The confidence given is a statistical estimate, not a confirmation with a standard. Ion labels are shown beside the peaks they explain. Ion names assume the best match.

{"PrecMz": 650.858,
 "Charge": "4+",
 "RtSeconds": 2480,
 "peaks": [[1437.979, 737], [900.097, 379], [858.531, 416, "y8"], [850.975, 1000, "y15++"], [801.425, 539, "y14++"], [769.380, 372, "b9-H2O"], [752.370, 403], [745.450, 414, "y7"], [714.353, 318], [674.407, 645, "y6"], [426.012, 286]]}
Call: AQGLSVGSSLVEEDKLELATELLAK - 60%
Measured neutral mass: 2599.403 Da

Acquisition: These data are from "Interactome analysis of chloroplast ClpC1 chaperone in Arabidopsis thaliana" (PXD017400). The biological material was derived from Arabidopsis thaliana. Proteins were subjected to digestion with trypsin. Recorded on Q Exactive.